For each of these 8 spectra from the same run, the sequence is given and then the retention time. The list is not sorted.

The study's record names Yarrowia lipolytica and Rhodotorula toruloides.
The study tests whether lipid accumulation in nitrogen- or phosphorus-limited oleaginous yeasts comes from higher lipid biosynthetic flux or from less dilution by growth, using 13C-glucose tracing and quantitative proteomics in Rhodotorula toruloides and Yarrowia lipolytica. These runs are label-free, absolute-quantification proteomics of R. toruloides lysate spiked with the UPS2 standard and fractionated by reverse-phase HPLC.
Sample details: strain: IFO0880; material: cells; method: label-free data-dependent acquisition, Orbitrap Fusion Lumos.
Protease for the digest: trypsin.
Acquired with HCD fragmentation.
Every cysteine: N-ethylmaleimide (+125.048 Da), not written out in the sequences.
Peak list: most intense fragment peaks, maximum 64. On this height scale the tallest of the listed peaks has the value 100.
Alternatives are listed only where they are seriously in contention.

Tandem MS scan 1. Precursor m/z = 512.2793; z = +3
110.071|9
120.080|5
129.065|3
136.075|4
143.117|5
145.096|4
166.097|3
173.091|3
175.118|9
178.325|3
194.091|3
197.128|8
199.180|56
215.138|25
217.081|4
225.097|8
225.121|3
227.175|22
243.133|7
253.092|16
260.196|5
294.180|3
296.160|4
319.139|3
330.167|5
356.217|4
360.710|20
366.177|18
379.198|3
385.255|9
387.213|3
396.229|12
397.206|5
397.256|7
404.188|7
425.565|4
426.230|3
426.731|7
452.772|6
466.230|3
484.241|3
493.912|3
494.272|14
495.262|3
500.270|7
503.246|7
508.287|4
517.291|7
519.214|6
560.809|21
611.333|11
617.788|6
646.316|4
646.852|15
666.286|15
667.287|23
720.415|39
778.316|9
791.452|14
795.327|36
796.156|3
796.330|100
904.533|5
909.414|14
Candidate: EIATSELAPTHPIR
Confidence: 0.99
Peak labels:
110.071,imm. H
175.118,y1
215.138,a2
225.121,b2-18
243.133,b2
296.160,b3-18
330.167,internal SEL
360.710,y6^2
385.255,y3
396.229,y7^2
397.206,b4-18
452.772,y8^2
484.241,b5-18
508.287,y9-18^2
517.291,y9^2
560.809,y10^2
611.333,y11^2
646.852,y12^2
720.415,y6
791.452,y7
904.533,y8
RT: 44.0 min

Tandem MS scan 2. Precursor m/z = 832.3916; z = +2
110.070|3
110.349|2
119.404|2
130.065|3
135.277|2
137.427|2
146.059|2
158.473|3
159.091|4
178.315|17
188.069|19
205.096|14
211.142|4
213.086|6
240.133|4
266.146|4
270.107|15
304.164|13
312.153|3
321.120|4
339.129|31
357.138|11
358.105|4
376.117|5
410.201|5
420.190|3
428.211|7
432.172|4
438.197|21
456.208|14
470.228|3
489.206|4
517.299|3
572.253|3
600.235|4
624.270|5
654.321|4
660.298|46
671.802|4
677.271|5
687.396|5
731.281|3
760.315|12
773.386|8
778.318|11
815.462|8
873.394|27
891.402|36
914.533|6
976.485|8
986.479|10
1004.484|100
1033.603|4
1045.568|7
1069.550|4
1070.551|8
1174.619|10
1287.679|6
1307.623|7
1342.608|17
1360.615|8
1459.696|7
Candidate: MYHSSATLLPDGSVW
Confidence: 0.99
Peak labels:
110.070,imm. H
159.091,imm. W
205.096,y1
211.142,internal LP
213.086,internal PD
270.107,internal PDG
304.164,y2
357.138,internal PDGS
432.172,b3
456.208,internal PDGSV
660.298,y6
671.802,b13-18^2
677.271,b6
760.315,b7-18
773.386,y7
778.318,b7
873.394,b8-18
891.402,b8
976.485,a9
986.479,b9-18
1004.484,b9
1342.608,b13-18
1360.615,b13
1459.696,b14
RT: 74.6 min

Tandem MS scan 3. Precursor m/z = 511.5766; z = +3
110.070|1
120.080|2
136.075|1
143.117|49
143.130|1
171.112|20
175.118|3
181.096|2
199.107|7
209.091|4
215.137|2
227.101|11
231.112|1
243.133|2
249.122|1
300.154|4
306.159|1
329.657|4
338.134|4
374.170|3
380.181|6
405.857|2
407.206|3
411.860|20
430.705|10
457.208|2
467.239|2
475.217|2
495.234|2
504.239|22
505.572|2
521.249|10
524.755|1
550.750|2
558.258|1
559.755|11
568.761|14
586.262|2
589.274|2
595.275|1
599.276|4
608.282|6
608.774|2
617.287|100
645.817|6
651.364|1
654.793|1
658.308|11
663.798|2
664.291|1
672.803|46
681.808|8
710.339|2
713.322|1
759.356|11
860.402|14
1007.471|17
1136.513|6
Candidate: GLEPEFTTHNTMR
Confidence: 0.99
Peak labels:
110.070,imm. H
120.080,imm. F
143.117,a2
171.112,b2
175.118,y1
199.107,internal EP-28
209.091,internal EP-18
215.137,internal LE-28
227.101,internal EP
231.112,internal FT-18
243.133,internal LE
249.122,internal FT
300.154,b3
306.159,y2
329.657,y5^2
374.170,internal PEF
380.181,y6^2
407.206,y3
411.860,y10^3
430.705,y7^2
475.217,internal PEFT
495.234,y8-18^2
504.239,y8^2
505.572,prec-18^3
521.249,y4
559.755,y9-18^2
568.761,y9^2
608.282,y10-18^2
608.774,y10-17^2
617.287,y10^2
658.308,y5
672.803,y11-18^2
681.808,y11^2
713.322,internal PEFTTH
759.356,y6
860.402,y7
1007.471,y8
1136.513,y9
RT: 42.0 min

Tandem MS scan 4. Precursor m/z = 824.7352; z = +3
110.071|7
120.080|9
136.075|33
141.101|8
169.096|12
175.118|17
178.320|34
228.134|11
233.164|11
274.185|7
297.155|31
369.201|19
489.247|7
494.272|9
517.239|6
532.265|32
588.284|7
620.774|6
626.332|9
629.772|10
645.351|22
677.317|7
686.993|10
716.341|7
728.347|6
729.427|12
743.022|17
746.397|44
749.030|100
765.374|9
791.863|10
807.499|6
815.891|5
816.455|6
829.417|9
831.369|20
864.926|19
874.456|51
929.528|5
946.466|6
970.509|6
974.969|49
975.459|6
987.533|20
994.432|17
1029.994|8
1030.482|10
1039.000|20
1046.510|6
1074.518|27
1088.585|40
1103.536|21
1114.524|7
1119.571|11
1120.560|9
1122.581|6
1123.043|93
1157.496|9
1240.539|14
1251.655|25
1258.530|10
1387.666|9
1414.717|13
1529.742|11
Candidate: AGVPAQGYAQDYYTLQTIYGHR
Confidence: 0.99
Peak labels:
110.071,imm. H
136.075,imm. Y
141.101,internal PA-28
169.096,internal PA
175.118,y1
228.134,b3
297.155,internal PAQ
369.201,y3
494.272,y8^2
517.239,internal PAQGY
532.265,y4
626.332,y10^2
645.351,y5
746.397,y6
749.030,y19^3
765.374,y12^2
829.417,y13^2
864.926,y14^2
874.456,y7
946.466,y15^2
970.509,y8-17
974.969,y16^2
987.533,y8
1029.994,y17-18^2
1030.482,y17-17^2
1039.000,y17^2
1074.518,y18^2
1088.585,y9
1114.524,y19-17^2
1123.043,y19^2
1251.655,y10
1414.717,y11
1529.742,y12
RT: 66.4 min

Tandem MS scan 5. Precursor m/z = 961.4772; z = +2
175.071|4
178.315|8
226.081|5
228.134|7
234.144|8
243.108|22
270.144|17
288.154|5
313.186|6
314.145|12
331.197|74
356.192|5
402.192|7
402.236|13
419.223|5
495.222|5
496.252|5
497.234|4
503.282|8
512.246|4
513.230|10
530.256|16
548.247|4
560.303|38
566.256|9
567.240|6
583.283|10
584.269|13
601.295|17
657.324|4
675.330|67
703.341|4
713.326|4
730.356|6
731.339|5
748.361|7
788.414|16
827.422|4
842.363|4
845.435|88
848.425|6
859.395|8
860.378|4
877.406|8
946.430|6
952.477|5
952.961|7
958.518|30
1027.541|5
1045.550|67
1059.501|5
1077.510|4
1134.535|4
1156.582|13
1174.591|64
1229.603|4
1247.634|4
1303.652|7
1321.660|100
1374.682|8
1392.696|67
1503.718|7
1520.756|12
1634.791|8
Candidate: SSINQAFESLGLN(+0.98)GTAPSK
Confidence: 0.99
Peak labels:
175.071,b2
228.134,internal IN
234.144,y2
243.108,internal NQ
270.144,b3-18
288.154,b3
313.186,y3-18
314.145,internal NQA
331.197,y3
356.192,internal INQ
402.236,y4
503.282,y5
512.246,b5-18
513.230,b5-17
530.256,b5
560.303,y6
583.283,b6-18
584.269,b6-17
601.295,b6
657.324,y7-18
675.330,y7
730.356,b7-18
731.339,b7-17
748.361,b7
788.414,y8
827.422,y9-18
845.435,y9
859.395,b8-18
860.378,b8-17
877.406,b8
946.430,b9-18
952.477,prec-18^2
952.961,prec-17^2
958.518,y10
1027.541,y11-18
1045.550,y11
1059.501,b10-18
1077.510,b10
1134.535,b11
1156.582,y12-18
1174.591,y12
1229.603,b12-18
1247.634,b12
1303.652,y13-18
1321.660,y13
1374.682,y14-18
1392.696,y14
1520.756,y15
1634.791,y16
RT: 74.0 min

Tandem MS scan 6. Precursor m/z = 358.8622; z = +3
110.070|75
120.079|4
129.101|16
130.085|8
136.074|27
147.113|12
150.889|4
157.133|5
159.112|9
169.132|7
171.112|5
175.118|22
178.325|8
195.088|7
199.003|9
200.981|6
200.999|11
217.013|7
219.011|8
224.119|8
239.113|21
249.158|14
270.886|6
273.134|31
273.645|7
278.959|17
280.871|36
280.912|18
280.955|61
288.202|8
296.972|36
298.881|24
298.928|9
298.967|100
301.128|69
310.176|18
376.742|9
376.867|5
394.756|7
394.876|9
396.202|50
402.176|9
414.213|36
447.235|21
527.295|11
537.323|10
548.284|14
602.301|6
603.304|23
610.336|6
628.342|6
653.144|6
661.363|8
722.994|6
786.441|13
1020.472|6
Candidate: HYLLTHYK
Confidence: 0.99
Peak labels:
110.070,imm. H
129.101,y1-18
130.085,y1-17
136.074,imm. Y
147.113,y1
224.119,y3^2
239.113,internal TH
273.134,a2
301.128,b2
310.176,y2
396.202,b3-18
402.176,internal THY
414.213,b3
447.235,y3
527.295,b4
548.284,y4
610.336,b5-18
628.342,b5
661.363,y5
RT: 25.6 min

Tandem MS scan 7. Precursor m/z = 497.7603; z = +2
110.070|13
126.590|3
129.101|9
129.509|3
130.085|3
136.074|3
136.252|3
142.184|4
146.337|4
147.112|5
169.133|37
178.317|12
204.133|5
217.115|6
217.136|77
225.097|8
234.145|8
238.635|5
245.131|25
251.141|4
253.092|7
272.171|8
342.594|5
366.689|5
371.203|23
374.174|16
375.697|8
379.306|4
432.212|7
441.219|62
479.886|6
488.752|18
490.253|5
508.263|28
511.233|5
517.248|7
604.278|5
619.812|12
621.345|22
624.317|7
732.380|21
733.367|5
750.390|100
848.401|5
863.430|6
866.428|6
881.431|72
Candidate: IMELHHSK
Confidence: 0.98
Peak labels:
110.070,imm. H
129.101,y1-18
130.085,y1-17
147.112,y1
217.115,y2-17
217.136,a2
225.097,internal HS
234.145,y2
245.131,b2
366.689,y6-18^2
371.203,y3
374.174,b3
375.697,y6^2
432.212,y7-18^2
441.219,y7^2
488.752,prec-18^2
490.253,y4-18
508.263,y4
511.233,internal MELH
517.248,internal ELHH
621.345,y5
624.317,b5
732.380,y6-18
733.367,y6-17
750.390,y6
848.401,b7
881.431,y7
RT: 20.1 min

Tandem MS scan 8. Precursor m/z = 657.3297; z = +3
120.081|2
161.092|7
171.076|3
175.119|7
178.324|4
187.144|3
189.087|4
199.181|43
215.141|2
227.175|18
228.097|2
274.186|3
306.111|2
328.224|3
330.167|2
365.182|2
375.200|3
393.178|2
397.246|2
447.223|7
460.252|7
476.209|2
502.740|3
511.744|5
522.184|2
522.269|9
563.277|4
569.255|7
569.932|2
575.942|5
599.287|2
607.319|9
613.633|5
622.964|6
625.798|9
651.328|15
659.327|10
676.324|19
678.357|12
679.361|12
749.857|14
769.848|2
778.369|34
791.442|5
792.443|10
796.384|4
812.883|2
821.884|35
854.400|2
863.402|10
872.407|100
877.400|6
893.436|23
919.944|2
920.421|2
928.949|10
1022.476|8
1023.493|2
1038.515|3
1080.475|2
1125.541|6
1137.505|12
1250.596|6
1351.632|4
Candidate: LLTSGFTLDEPHHFAER
Confidence: 0.99
Peak labels:
120.081,imm. F
161.092,internal TS-28
171.076,internal TS-18
175.119,y1
187.144,internal LT-28
189.087,internal TS
199.181,a2
215.141,internal LT
227.175,b2
328.224,b3
330.167,y5^2
375.200,y3
393.178,internal TSGF
397.246,b4-18
447.223,y7^2
502.740,y8-18^2
511.744,y8^2
522.269,y4
569.255,y9^2
625.798,y10^2
651.328,prec-18^3
659.327,y5
676.324,y11^2
749.857,y12^2
769.848,y13-17^2
778.369,y13^2
796.384,y6
812.883,y14-18^2
821.884,y14^2
863.402,y15-18^2
872.407,y15^2
893.436,y7
919.944,y16-18^2
928.949,y16^2
1022.476,y8
1137.505,y9
1250.596,y10
1351.632,y11
RT: 57.0 min